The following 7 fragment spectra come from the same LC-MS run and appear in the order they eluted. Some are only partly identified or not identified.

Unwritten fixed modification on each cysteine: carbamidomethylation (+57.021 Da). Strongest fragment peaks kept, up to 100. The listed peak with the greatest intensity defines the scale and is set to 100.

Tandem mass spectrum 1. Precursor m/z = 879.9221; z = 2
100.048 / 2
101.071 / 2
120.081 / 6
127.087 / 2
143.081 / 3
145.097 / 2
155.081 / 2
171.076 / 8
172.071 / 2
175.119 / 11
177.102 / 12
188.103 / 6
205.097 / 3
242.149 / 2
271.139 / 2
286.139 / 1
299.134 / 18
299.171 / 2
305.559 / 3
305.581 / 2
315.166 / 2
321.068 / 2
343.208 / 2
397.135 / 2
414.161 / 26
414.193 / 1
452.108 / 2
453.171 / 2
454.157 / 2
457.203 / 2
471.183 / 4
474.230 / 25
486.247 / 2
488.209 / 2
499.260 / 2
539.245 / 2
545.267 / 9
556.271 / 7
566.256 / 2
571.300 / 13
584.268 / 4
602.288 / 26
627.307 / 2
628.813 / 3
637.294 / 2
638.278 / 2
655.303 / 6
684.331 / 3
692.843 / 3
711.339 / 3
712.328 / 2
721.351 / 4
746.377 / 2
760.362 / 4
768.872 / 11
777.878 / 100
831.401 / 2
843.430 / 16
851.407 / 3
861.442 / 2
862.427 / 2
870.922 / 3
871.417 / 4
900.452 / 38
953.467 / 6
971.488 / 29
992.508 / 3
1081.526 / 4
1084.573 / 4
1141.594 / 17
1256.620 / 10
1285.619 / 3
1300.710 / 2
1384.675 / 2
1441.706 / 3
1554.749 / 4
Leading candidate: GFP(+15.99)GQDGLAGP(+15.99)KGAP(+15.99)GER [favoured, 75%]
Identified fragments:
  101.071 Imm-Q
  120.081 Imm-F
  143.081 int(P(+15.99)G-CO)
  171.076 int(P(+15.99)G)
  175.119 y1
  177.102 a2
  205.097 b2
  242.149 int(P(+15.99)K)
  286.139 int(DGL)
  299.134 int(P(+15.99)GQ)
  299.171 int(GP(+15.99)K)
  414.161 int(P(+15.99)GQD)
  457.203 y4-NH3
  471.183 int(P(+15.99)GQDG)
  474.230 y4
  486.247 y10^2+
  545.267 y5
  571.300 y12^2+
  584.268 int(P(+15.99)GQDGL)
  602.288 y6
  628.813 y13^2+
  684.331 y14-NH3^2+
  692.843 y14^2+
  721.351 y15^2+
  768.872 y16-H2O^2+
  777.878 y16^2+
  843.430 y8
  851.407 y17^2+
  870.922 precursor-H2O^2+
  871.417 precursor-H2O^2+ M+1
  900.452 y9
  971.488 y10
  1084.573 y11
  1141.594 y12
  1256.620 y13
  1285.619 b14
  1384.675 y14
  1441.706 y15
  1554.749 y16

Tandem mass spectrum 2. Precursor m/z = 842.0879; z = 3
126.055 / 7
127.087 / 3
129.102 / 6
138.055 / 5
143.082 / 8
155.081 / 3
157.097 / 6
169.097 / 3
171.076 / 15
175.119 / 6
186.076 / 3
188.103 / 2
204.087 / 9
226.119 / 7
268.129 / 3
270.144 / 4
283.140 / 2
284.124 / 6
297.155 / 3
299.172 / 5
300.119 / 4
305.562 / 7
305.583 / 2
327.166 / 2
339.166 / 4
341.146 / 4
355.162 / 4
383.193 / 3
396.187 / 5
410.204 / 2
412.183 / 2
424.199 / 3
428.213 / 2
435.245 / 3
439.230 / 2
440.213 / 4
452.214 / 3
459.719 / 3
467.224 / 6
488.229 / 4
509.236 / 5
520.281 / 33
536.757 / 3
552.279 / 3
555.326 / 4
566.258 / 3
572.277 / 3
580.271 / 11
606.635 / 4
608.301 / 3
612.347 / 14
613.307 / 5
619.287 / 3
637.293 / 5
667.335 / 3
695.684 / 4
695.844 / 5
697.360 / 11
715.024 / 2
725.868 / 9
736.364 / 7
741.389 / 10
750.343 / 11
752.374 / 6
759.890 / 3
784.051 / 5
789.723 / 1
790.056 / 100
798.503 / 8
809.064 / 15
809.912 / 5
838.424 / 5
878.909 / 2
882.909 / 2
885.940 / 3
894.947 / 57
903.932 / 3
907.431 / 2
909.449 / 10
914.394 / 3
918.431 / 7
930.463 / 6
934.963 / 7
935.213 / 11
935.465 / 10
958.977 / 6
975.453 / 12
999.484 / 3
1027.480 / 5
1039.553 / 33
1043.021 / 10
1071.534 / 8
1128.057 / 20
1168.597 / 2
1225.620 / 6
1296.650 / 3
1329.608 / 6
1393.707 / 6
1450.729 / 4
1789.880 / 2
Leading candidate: VGP(+15.99)P(+15.99)GPAGAP(+15.99)GPAGPAGEP(+15.99)GKEGPP(+15.99)GLR [favoured, 70%]
Identified fragments:
  127.087 int(GP-CO)
  129.102 a2
  143.082 int(GP(+15.99)-CO)
  155.081 int(GP)
  157.097 b2
  169.097 int(PA)
  171.076 int(GP(+15.99))
  175.119 y1
  226.119 int(GPA)
  268.129 int(P(+15.99)GP)
  270.144 b3
  283.140 int(GPAG)
  284.124 int(GP(+15.99)P(+15.99))
  297.155 int(PAGA)
  299.172 int(P(+15.99)GK)
  300.119 int(GEP(+15.99))
  339.166 int(P(+15.99)GPA)
  341.146 int(GP(+15.99)P(+15.99)G)
  355.162 int(PAGE)
  383.193 b4
  396.187 int(P(+15.99)GPAG)
  410.204 int(PAGAP(+15.99))
  428.213 int(EP(+15.99)GK)
  435.245 y8^2+
  440.213 b5
  452.214 int(P(+15.99)P(+15.99)GPA)
  467.224 int(P(+15.99)GPAGA)
  509.236 int(P(+15.99)P(+15.99)GPAG)
  520.281 y10^2+
  555.326 y5
  608.301 b7
  612.347 y6
  613.307 y12^2+
  697.360 y14^2+
  725.868 y15^2+
  736.364 b9
  741.389 y7
  752.374 y16-H2O^2+
  790.056 y26^3+
  809.064 y27^3+
  809.912 y17^2+
  838.424 y18^2+
  885.940 y19-H2O^2+
  894.947 y19^2+
  930.463 y20^2+
  958.977 y21^2+
  1039.553 y10
  1043.021 y23^2+
  1071.534 y24^2+
  1128.057 y25^2+
  1168.597 y11
  1225.620 y12
  1296.650 y13
  1393.707 y14
  1450.729 y15

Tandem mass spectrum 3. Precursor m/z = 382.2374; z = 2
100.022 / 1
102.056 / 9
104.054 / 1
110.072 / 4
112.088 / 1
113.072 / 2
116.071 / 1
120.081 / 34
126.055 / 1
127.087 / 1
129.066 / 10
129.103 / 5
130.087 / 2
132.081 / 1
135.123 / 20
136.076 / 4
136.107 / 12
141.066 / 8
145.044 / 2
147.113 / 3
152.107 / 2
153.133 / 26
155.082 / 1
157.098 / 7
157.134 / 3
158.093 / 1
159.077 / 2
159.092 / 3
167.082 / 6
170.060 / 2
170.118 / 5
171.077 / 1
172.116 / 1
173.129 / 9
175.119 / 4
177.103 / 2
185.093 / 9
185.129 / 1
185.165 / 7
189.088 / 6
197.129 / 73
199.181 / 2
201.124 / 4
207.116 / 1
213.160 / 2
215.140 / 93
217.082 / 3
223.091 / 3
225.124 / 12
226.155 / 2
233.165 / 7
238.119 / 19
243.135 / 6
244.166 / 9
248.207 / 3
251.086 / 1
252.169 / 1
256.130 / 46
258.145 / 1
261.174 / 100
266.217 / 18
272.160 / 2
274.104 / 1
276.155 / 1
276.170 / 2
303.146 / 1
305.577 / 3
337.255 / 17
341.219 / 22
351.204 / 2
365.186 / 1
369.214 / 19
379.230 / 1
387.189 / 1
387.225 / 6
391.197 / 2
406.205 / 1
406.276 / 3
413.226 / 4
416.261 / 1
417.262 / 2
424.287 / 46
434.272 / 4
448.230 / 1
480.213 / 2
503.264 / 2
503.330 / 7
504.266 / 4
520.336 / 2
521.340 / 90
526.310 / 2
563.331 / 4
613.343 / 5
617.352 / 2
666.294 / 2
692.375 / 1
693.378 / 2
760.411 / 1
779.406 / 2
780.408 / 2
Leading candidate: ELPSALK(+6.02) [secure, 99%]
Identified fragments:
  102.056 a1
  135.123 y1-H2O
  136.107 y1-NH3
  141.066 int(SA-H2O)
  153.133 y1
  157.098 int(PS-CO)
  157.134 int(AL-CO)
  159.077 int(SA)
  167.082 int(PS-H2O)
  185.093 int(PS)
  185.129 int(AL)
  215.140 a2
  225.124 b2-H2O
  238.119 int(PSA-H2O)
  243.135 b2
  248.207 y2-H2O
  252.169 y5-H2O^2+
  256.130 int(PSA)
  261.174 y5^2+
  266.217 y2
  272.160 int(SAL)
  337.255 y3
  369.214 int(LPSA)
  406.276 y4-H2O
  424.287 y4
  503.330 y5-H2O
  521.340 y5

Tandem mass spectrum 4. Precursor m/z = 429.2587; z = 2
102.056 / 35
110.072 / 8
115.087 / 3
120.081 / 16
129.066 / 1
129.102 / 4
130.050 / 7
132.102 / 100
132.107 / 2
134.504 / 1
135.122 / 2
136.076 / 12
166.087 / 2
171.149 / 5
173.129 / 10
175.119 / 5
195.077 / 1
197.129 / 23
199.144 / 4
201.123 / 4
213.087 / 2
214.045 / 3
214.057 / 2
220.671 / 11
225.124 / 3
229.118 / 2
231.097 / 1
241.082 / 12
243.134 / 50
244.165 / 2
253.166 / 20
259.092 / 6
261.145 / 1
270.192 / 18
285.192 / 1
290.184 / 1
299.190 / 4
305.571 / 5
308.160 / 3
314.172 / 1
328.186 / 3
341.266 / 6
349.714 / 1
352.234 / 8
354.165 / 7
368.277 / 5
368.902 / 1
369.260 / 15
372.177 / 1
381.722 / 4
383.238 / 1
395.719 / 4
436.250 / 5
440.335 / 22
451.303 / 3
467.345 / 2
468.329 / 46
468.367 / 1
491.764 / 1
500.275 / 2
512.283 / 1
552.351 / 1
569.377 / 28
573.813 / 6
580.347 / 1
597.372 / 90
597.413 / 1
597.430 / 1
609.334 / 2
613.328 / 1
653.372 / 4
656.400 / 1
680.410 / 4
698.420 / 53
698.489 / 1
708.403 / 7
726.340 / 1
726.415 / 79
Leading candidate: LRVVEEL [probable, 95%]
Identified fragments:
  102.056 Imm-E
  132.102 y1
  171.149 int(VV-CO)
  199.144 int(VV)
  201.123 int(VE-CO)
  229.118 int(VE)
  231.097 int(EE-CO)
  241.082 int(EE-H2O)
  243.134 y2-H2O
  253.166 b2-NH3
  259.092 int(EE)
  261.145 y2
  270.192 b2
  290.184 b5-H2O^2+
  299.190 b5^2+
  328.186 int(VVE)
  341.266 a3
  352.234 b3-NH3
  369.260 b3
  372.177 y3-H2O
  440.335 a4
  451.303 b4-NH3
  468.329 b4
  569.377 a5
  580.347 b5-NH3
  597.372 b5
  698.420 a6
  708.403 b6-H2O
  726.415 b6

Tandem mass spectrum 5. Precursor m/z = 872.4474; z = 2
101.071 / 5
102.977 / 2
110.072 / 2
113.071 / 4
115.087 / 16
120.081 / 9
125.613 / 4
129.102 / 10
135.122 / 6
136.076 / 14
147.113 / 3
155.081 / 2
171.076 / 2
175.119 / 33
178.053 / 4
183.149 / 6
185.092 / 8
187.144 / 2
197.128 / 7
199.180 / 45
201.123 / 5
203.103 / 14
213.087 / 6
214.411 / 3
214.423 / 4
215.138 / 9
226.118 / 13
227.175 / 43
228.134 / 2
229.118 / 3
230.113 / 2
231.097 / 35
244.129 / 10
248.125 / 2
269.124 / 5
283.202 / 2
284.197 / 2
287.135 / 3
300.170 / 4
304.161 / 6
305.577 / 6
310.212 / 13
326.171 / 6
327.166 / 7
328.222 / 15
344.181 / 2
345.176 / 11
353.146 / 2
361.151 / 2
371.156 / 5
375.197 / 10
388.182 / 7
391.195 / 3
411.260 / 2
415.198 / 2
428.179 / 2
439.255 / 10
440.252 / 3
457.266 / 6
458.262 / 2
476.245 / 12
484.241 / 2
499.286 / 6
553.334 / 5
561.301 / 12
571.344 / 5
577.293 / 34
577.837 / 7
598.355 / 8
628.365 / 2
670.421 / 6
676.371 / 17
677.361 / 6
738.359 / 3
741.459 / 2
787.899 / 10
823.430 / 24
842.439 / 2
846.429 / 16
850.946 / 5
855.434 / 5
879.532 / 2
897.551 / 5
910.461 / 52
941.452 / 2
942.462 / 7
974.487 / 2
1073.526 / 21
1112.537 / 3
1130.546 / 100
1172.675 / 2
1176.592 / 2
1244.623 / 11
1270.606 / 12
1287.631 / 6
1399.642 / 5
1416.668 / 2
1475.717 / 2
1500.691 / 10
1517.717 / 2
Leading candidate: ILTER(+0.98)GYSFVTTAER [probable, 90%]
Identified fragments:
  120.081 Imm-F
  136.076 Imm-Y
  175.119 y1
  185.092 int(TT-H2O)
  187.144 int(LT-CO)
  197.128 int(LT-H2O)
  199.180 a2
  201.123 int(VT)
  203.103 int(TT)
  213.087 int(TE-H2O)
  215.138 int(LT)
  227.175 b2
  231.097 int(TE)
  287.135 y2-NH3
  304.161 y2
  310.212 b3-H2O
  326.171 int(LTE-H2O)
  328.222 b3
  344.181 int(LTE)
  375.197 y3
  388.182 int(TER(+0.98))
  439.255 b4-H2O
  457.266 b4
  476.245 y4
  577.293 y5
  823.430 y7
  910.461 y8
  1073.526 y9
  1112.537 y10-H2O
  1130.546 y10
  1270.606 y11-NH3
  1287.631 y11
  1399.642 y12-NH3
  1416.668 y12
  1500.691 y13-NH3
  1517.717 y13

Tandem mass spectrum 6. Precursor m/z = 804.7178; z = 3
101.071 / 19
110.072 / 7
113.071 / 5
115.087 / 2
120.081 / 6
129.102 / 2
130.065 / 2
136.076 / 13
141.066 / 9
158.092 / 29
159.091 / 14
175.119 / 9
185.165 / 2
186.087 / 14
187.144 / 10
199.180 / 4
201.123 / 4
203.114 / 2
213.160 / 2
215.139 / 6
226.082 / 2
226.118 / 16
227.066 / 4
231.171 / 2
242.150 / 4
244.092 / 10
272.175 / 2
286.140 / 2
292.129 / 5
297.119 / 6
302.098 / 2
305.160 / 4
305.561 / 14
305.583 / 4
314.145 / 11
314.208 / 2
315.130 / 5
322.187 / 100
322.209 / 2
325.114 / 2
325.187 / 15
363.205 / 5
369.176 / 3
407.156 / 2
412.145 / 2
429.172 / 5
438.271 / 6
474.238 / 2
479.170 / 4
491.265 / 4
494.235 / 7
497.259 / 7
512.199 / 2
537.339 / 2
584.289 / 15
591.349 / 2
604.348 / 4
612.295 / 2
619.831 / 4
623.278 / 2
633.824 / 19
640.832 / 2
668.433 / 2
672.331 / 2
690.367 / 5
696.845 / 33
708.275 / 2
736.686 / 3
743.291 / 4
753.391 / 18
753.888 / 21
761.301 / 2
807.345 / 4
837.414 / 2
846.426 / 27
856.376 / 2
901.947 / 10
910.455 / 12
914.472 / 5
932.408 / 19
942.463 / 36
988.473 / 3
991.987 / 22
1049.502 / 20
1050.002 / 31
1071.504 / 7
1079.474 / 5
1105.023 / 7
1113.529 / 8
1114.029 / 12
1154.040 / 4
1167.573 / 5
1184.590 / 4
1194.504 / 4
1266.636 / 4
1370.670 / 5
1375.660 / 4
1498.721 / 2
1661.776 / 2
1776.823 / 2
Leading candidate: NAQDYQWIGLNDRTIEGDFR with an M+1 precursor [secure, 99%]
Identified fragments:
  101.071 Imm-Q
  120.081 Imm-F
  136.076 Imm-Y
  158.092 a2
  159.091 Imm-W
  175.119 y1
  186.087 b2
  187.144 int(TI-CO)
  215.139 int(TI)
  244.092 int(QD)
  292.129 int(YQ)
  297.119 b3-NH3
  302.098 int(EGD)
  305.160 y2-NH3
  314.145 b3
  315.130 int(AQD)
  322.187 y2
  407.156 int(QDY)
  412.145 b4-NH3
  429.172 b4
  494.235 y4
  497.259 y8^2+
  623.278 y5
  696.845 y12^2+
  753.391 y13^2+
  753.888 y13^2+ M+1
  837.414 y7
  846.426 y14^2+
  901.947 y15-NH3^2+
  910.455 y15^2+
  991.987 y16^2+
  1049.502 y17^2+
  1050.002 y17^2+ M+1
  1105.023 y18-NH3^2+
  1113.529 y18^2+
  1114.029 y18^2+ M+1
  1375.660 y12-NH3

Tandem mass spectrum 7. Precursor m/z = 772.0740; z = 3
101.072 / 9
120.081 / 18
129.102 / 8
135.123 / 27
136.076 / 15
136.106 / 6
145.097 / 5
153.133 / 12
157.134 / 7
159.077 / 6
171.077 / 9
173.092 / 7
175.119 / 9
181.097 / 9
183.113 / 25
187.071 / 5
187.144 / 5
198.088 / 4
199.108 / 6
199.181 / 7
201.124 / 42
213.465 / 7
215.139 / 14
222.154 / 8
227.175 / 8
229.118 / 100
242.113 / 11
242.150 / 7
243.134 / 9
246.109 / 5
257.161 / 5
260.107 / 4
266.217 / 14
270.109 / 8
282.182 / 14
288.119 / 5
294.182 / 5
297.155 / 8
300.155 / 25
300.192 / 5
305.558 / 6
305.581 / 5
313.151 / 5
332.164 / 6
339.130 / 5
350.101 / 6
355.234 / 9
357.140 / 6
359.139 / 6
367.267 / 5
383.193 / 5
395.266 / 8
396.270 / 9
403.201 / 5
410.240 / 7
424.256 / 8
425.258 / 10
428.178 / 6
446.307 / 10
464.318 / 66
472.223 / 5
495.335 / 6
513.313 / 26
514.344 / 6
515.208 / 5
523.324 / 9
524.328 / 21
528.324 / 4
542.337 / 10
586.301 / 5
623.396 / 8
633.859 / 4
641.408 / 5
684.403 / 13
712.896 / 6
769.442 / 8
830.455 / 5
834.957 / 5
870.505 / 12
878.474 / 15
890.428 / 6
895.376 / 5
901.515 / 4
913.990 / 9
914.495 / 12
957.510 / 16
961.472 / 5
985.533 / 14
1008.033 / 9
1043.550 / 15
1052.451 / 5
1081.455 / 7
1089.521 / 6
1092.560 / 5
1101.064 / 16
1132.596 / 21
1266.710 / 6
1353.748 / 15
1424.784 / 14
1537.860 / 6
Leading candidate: IDATSASMLASK(+6.02)FDVSGYPTIK(+6.02) [secure, 99%]
Identified fragments:
  120.081 Imm-F
  135.123 y1-H2O
  136.076 Imm-Y
  136.106 y1-NH3
  145.097 int(AT-CO)
  153.133 y1
  159.077 int(SA)
  173.092 int(AT)
  181.097 int(PT-H2O)
  187.071 int(DA)
  187.144 int(TI-CO)
  199.108 int(PT)
  201.124 a2
  215.139 int(TI)
  222.154 int(SK(+6.02))
  229.118 b2
  246.109 int(SAS)
  266.217 y2
  270.109 int(DAT-H2O)
  288.119 int(DAT)
  300.155 b3
  332.164 int(SML)
  367.267 y3
  383.193 b4-H2O
  403.201 int(ASML)
  446.307 y4-H2O
  464.318 y4
  633.859 y11^2+
  684.403 y6
  712.896 y13^2+
  769.442 y14^2+
  834.957 y15^2+
  870.505 y8
  878.474 y16^2+
  890.428 b9
  913.990 y17^2+
  914.495 y17^2+ M+1
  957.510 y18^2+
  961.472 b10
  985.533 y9
  1008.033 y19^2+
  1043.550 y20^2+
  1092.560 y21-NH3^2+
  1101.064 y21^2+
  1132.596 y10
  1266.710 y11
  1353.748 y12
  1424.784 y13
  1537.860 y14

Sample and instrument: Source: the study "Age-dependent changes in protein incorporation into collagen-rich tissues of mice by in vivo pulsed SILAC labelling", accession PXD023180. Biological source: Mus musculus. The sample: treatment: pulsed SILAC heavy lysine diet. Proteolytic enzyme: trypsin. Fragmented by HCD.